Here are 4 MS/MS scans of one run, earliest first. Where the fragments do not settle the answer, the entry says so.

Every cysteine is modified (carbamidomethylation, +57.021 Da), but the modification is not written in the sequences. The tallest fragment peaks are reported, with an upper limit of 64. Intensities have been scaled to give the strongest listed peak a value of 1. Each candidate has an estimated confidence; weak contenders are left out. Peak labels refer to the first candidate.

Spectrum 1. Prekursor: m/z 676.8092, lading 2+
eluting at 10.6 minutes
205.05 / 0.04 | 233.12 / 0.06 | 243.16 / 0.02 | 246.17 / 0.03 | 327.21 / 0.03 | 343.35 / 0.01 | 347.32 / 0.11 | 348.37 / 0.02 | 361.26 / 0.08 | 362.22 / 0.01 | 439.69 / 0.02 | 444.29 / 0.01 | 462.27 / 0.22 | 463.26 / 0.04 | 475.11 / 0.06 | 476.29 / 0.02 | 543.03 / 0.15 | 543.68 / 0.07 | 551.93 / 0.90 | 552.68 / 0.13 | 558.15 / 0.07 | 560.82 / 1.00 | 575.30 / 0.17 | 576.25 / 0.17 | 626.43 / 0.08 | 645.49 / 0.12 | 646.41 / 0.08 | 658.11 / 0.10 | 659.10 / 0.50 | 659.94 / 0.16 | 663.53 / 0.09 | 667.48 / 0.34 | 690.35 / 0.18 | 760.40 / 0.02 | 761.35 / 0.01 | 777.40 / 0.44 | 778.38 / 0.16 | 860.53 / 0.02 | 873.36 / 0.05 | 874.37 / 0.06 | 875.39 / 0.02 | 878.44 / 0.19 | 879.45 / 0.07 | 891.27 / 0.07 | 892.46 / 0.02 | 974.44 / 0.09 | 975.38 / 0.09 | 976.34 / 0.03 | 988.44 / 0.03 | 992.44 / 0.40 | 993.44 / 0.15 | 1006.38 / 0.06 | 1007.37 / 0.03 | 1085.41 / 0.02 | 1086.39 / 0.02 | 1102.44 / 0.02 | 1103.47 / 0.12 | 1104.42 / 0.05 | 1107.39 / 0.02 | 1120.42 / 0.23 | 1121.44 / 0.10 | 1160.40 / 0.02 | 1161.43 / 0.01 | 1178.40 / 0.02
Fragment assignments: {"777.40": "b7", "992.44": "a9", "667.48": "p-H2O 2+", "690.35": "b6", "576.25": "y5", "575.30": "b5", "778.38": "y7", "663.53": "y6", "558.15": "b5-NH3", "874.37": "b8-H2O", "444.29": "y4-NH3"}
Likeliest peptide: M(ox)KDSPDSDKASR [95%]

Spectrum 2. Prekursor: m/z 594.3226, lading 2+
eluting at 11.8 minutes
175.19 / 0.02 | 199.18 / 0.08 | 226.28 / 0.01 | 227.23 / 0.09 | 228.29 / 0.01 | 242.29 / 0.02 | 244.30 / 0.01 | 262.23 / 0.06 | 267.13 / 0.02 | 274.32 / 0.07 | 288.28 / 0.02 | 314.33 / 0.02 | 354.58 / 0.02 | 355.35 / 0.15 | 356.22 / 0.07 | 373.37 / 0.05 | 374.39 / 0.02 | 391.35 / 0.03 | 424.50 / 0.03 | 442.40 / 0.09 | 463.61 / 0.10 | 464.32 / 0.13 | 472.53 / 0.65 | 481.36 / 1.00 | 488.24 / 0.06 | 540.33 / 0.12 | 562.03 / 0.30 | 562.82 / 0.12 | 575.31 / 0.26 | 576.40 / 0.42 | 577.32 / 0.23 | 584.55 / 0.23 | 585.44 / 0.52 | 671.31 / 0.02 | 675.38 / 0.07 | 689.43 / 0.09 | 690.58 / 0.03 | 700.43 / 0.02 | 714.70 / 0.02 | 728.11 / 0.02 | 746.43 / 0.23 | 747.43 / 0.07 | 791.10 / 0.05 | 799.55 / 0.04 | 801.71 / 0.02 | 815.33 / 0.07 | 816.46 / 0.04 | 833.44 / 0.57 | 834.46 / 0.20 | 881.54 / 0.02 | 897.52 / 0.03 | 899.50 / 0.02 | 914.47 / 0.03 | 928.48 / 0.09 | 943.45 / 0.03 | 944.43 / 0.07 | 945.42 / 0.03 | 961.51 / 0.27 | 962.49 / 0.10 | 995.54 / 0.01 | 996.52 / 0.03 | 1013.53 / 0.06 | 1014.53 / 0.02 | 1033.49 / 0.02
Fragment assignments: {"472.53": "b4 or y8 2+", "585.44": "p-H2O 2+", "355.35": "b3-H2O", "227.23": "b2-NH3", "944.43": "y8", "1013.53": "b9", "945.42": "y8 iso1", "996.52": "b9-NH3", "175.19": "y1", "288.28": "y2", "1014.53": "b9 iso1", "995.54": "b9-H2O"}
Likeliest peptide: ENEVDGKKIR [55%] or PTTAAAAATSAVR [5%]

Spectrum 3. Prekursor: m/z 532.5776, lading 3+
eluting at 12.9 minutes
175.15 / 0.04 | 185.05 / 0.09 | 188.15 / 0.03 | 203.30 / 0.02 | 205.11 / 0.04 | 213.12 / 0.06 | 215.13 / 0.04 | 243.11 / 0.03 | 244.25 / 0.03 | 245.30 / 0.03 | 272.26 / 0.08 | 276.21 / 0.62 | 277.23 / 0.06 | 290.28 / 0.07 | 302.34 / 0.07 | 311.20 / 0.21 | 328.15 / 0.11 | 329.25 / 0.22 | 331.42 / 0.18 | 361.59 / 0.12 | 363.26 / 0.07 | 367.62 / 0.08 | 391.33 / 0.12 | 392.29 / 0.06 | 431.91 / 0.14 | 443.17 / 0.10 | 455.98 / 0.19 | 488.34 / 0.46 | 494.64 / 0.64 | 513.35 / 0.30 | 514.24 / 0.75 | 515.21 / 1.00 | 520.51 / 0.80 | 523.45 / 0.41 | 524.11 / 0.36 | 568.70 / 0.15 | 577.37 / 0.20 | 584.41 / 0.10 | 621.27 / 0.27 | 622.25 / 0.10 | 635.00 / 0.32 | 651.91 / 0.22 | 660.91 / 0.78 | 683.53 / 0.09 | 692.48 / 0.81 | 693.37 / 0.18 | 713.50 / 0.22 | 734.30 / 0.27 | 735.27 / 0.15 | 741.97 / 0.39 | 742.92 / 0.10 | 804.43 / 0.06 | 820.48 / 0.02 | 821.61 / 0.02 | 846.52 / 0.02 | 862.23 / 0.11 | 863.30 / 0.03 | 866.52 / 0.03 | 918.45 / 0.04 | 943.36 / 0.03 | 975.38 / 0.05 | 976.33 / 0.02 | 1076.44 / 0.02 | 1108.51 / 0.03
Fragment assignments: {"692.48": "y11 2+", "660.91": "b11 2+", "494.64": "y12 3+", "276.21": "y2", "488.34": "b8 2+", "635.00": "y10 2+", "513.35": "y8 2+", "734.30": "b6 or y6", "621.27": "y5", "651.91": "b11-H2O 2+", "311.20": "y5 2+", "577.37": "y9 2+", "431.91": "y7 2+ or b7 2+", "391.33": "y3", "328.15": "b3", "443.17": "b4", "622.25": "y5 iso1", "683.53": "y11-H2O 2+", "185.05": "a2", "367.62": "b6 2+ or y6 2+", "213.12": "b2", "975.38": "b8", "175.15": "y1", "976.33": "b8 iso1", "1076.44": "b9"}
Likeliest peptide: DPDDQYKLTEDTR [99%]

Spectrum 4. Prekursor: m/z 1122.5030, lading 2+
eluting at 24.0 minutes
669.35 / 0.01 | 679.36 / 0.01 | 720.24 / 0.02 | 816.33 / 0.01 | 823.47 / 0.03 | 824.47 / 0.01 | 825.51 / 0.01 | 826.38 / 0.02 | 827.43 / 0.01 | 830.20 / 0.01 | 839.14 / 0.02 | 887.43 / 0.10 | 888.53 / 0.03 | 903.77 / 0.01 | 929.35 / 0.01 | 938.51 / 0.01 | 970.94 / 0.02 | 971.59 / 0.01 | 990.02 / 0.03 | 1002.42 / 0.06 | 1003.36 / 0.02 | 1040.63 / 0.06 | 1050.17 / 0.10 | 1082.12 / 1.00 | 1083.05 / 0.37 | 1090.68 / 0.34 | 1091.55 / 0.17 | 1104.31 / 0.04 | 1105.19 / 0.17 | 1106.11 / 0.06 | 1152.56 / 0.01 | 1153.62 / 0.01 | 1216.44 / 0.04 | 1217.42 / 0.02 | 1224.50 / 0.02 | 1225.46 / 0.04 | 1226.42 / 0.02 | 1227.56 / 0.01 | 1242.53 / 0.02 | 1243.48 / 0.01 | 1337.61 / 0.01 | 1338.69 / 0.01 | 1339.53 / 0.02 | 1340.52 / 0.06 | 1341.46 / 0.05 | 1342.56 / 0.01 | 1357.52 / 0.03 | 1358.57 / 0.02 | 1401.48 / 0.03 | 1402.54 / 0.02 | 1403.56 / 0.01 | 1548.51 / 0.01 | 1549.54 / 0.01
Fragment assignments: {"887.43": "y7", "1340.52": "b11-NH3", "1002.42": "y8", "1341.46": "b11-NH3 iso1", "1225.46": "b10-NH3", "1216.44": "y10", "1357.52": "b11", "1401.48": "y12", "888.53": "y7 iso1", "1226.42": "b10-NH3 iso1", "1003.36": "y8 iso1", "1339.53": "b11-H2O", "1217.42": "y10 iso1", "1402.54": "y12 iso1", "1242.53": "b10", "1358.57": "b11 iso1", "1243.48": "b10 iso1"}
Likeliest peptide: QYFEQFGKVDDAM(ox)LM(ox)FDK [99%]

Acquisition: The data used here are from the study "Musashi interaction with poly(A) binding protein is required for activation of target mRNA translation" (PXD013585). The sample comes from Xenopus laevis. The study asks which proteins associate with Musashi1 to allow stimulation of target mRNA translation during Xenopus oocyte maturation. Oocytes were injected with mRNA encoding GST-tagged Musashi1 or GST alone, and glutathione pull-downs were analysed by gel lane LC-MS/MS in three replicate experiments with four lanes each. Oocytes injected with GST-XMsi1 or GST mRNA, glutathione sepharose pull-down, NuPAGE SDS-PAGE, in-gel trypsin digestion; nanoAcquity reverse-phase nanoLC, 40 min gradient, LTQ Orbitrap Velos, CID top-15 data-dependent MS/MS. The digesting enzyme was trypsin. Data were collected on LTQ Orbitrap Velos. Fragment tolerance: 0.5 m/z.